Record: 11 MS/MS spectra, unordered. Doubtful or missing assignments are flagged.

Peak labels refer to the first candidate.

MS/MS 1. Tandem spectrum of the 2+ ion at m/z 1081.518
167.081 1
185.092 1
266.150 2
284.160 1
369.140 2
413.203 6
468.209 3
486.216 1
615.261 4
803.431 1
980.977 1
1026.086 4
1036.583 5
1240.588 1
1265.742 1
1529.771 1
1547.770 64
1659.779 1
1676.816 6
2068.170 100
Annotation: 167.081 -> internal PS-H2O, 185.092 -> internal PS, 266.150 -> internal PSV-H2O, 284.160 -> internal PSV, 369.140 -> b4-H2O, 413.203 -> internal PSVE, 468.209 -> b5-H2O, 486.216 -> b5, 615.261 -> b6, 1240.588 -> y10, 1529.771 -> y13-H2O, 1547.770 -> y13, 1659.779 -> y14-NH3, 1676.816 -> y14
Suggested sequence: SDPSVEPPLSQETFSDLWK - low

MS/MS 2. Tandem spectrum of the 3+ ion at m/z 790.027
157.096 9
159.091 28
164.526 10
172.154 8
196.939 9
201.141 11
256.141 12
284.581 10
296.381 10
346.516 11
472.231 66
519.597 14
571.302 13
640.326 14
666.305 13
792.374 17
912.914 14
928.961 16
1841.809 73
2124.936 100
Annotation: 157.096 -> b2, 159.091 -> imm. W, 472.231 -> y4, 571.302 -> y5, 1841.809 -> y17, 2124.936 -> y19
Suggested sequence: GVSPWGDSPIDFEDSAHVPCPR - low

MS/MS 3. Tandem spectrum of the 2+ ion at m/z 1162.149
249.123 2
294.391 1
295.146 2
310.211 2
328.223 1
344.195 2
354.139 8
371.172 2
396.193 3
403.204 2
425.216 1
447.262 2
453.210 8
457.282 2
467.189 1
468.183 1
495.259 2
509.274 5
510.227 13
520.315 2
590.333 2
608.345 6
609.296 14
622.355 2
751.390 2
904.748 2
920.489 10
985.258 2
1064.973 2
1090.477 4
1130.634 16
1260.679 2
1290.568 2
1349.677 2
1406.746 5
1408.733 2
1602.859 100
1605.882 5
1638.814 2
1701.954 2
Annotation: 249.123 -> internal TF, 295.146 -> internal FF, 310.211 -> b3-H2O, 328.223 -> b3, 344.195 -> internal FVP, 396.193 -> internal TFF, 457.282 -> b4-H2O, 495.259 -> internal TFFV, 509.274 -> internal ITFF, 622.355 -> b5, 920.489 -> y7, 1130.634 -> y9, 1406.746 -> y11, 1602.859 -> y13, 1701.954 -> y14
Suggested sequence: LITFFVPVFEPLPPQYFIR - high

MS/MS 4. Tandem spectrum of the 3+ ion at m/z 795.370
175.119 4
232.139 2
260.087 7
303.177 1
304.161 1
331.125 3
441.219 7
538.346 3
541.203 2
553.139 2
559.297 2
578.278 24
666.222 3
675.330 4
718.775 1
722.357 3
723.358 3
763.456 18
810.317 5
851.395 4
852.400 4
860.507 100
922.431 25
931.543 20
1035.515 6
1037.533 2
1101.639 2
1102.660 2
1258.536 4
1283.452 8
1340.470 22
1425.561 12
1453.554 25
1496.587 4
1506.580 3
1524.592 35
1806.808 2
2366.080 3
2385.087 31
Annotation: 175.119 -> y1, 260.087 -> internal SDG, 538.346 -> y4, 541.203 -> b9++, 718.775 -> b13-NH3++, 763.456 -> y6, 860.507 -> y7, 931.543 -> y8, 1101.639 -> y10, 1283.452 -> b11, 1340.470 -> b12, 1425.561 -> a13, 1453.554 -> b13, 1506.580 -> b14-H2O, 1524.592 -> b14
Suggested sequence: CPH(+15.99)HERCSDSDGLAPPQHLIR - very low; alternatively CPHH(+15.99)ERCSDSDGLAPPQHLIR - very low; alternatively CP(+15.99)HHERCSDSDGLAPPQHLIR - very low
The doubt is over which residue is modified.

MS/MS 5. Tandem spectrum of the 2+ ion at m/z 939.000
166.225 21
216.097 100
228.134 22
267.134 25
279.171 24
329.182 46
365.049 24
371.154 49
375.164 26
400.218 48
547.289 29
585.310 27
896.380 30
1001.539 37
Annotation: 216.097 -> b2, 228.134 -> internal NI, 279.171 -> y2, 329.182 -> b3, 400.218 -> b4, 547.289 -> b5, 1001.539 -> b9
Suggested sequence: TNIAFLQNVLNNQQFL - high

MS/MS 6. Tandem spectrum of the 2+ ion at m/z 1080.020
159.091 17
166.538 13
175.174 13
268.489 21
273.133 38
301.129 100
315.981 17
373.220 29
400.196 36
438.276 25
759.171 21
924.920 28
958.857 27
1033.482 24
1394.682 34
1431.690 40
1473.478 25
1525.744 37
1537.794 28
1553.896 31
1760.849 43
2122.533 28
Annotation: 159.091 -> imm. W, 273.133 -> a2, 301.129 -> b2, 400.196 -> b3, 1394.682 -> y13, 1525.744 -> y14
Suggested sequence: NWVSFMDTMLQMSILGSAK - low

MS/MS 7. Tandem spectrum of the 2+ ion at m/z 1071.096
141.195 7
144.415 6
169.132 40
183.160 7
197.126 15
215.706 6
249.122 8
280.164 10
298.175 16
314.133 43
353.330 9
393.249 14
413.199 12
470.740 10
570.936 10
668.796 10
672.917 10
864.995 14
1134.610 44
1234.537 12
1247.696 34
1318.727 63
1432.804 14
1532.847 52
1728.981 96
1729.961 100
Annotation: 169.132 -> internal PV-CO, 197.126 -> internal PV, 280.164 -> internal PVT-H2O, 298.175 -> internal PVT, 314.133 -> b3, 393.249 -> internal PVPV, 413.199 -> b4, 864.995 -> y15++, 1134.610 -> y9, 1247.696 -> y10, 1318.727 -> y11, 1728.981 -> y15
Suggested sequence: TDPVPVTIALDSLSW(+31.99)LLLR - very low

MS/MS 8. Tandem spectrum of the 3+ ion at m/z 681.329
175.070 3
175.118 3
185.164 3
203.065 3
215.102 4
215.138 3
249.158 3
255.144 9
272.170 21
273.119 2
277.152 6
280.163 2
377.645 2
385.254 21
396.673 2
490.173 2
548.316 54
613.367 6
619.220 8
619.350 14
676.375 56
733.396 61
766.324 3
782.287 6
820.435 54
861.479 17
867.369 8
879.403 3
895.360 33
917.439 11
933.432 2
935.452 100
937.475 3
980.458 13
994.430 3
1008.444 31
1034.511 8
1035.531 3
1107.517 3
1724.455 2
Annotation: 175.070 -> internal DS-CO, 175.118 -> y1, 203.065 -> internal DS, 215.102 -> internal VD, 249.158 -> internal IY-CO, 255.144 -> y2-NH3, 272.170 -> y2, 273.119 -> internal SGGA, 277.152 -> internal IY, 385.254 -> y3, 548.316 -> y4, 619.220 -> b3, 619.350 -> y5, 676.375 -> y6, 733.396 -> y7, 820.435 -> y8, 867.369 -> a5, 895.360 -> b5, 917.439 -> y9-H2O, 935.452 -> y9, 980.458 -> a6, 994.430 -> internal PC(+305.07)IYLV, 1008.444 -> b6, 1034.511 -> y10, 1107.517 -> b7
Suggested sequence: LPC(+305.07)IYLVDSGGAYLPR - high

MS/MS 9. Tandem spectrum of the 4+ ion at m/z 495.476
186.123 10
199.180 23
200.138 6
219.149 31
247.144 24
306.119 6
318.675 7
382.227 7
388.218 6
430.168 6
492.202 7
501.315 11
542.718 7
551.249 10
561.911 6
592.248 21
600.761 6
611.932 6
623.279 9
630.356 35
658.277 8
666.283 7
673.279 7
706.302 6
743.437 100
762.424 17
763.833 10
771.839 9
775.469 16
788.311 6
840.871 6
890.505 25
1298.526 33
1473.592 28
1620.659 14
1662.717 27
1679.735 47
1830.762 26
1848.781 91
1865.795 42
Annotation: none made
Suggested sequence: not identified

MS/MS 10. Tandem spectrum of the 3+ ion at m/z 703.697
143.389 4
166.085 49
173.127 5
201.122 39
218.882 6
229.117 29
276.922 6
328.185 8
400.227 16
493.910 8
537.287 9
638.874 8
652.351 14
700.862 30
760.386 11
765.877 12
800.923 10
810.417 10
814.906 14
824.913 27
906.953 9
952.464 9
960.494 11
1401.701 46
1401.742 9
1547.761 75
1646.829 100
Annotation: 166.085 -> y1, 173.127 -> internal SL-CO, 201.122 -> internal SL, 700.862 -> b12++, 765.877 -> b13-NH3++, 814.906 -> b14-H2O++, 906.953 -> b16-H2O++, 1547.761 -> b13, 1646.829 -> b14
Suggested sequence: EDQGTIHQLLHQFVPSLF - low

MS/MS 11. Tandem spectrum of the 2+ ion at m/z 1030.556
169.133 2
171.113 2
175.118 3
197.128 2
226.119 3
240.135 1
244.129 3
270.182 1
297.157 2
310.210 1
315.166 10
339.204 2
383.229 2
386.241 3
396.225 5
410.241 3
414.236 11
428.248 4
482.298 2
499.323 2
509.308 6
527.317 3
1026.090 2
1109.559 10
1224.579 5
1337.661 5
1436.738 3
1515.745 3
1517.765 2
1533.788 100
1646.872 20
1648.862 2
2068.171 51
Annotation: 169.133 -> internal PV-CO, 171.113 -> internal VA, 175.118 -> y1, 197.128 -> internal PV, 226.119 -> b3-H2O, 244.129 -> b3, 270.182 -> internal VAV, 297.157 -> b4-H2O, 310.210 -> internal VLP, 315.166 -> b4, 386.241 -> a5, 396.225 -> b5-H2O, 414.236 -> b5, 499.323 -> a6, 509.308 -> b6-H2O, 527.317 -> b6, 1109.559 -> y9, 1224.579 -> y10, 1337.661 -> y11, 1436.738 -> y12, 1533.788 -> y13, 1646.872 -> y14
Suggested sequence: GSVAVLPVIDSTNQYLLDR - very high

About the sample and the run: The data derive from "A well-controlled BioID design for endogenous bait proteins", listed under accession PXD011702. Sample origin: Homo sapiens. For digestion, trypsin was used. Mass spectrometer used: Q Exactive. Multiply charged fragments may be listed at their singly charged m/z, since the data were charge-deconvoluted.